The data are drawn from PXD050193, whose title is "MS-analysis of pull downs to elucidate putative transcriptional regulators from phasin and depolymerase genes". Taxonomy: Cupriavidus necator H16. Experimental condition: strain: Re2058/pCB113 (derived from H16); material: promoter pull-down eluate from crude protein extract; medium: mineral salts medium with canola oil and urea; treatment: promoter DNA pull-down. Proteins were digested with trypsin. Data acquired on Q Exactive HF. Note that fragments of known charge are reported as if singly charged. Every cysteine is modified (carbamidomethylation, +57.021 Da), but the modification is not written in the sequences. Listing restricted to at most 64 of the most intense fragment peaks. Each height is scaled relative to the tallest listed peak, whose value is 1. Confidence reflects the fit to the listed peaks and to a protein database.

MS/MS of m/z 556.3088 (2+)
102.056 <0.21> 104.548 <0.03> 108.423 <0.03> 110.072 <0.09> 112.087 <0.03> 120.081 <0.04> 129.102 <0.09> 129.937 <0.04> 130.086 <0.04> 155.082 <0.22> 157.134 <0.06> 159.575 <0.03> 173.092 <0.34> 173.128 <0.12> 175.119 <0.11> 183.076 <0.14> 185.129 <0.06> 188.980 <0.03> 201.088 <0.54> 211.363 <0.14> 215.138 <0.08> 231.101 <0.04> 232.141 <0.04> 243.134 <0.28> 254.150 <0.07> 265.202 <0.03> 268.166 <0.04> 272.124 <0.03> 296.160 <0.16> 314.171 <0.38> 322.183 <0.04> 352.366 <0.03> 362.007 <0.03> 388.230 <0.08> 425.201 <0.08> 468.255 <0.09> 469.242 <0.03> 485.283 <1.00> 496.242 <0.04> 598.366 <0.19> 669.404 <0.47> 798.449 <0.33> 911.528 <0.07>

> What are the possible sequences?
EALEALPGVGR
How sure: confident

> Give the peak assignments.
102.056 [a1+] | 112.087 [Imm-R-NH3] | 155.082 [int(PG)] | 157.134 [int(AL-CO)] | 173.092 [a2+] | 175.119 [y1+] | 183.076 [b2-H2O+] | 185.129 [int(AL)] | 201.088 [b2+] | 215.138 [int(LE-CO)] | 232.141 [y2+] | 243.134 [int(LE)] | 254.150 [int(PGV)] | 268.166 [int(LPG)] | 296.160 [b3-H2O+] | 314.171 [b3+] | 388.230 [y4+] | 425.201 [b4-H2O+] | 468.255 [y5-NH3+] | 485.283 [y5+] | 496.242 [b5-H2O+] | 598.366 [y6+] | 669.404 [y7+] | 798.449 [y8+] | 911.528 [y9+]

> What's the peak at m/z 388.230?
The annotation at m/z 388.230 is y4+, which stands for the last 4 residues (GVGR), charge 1+.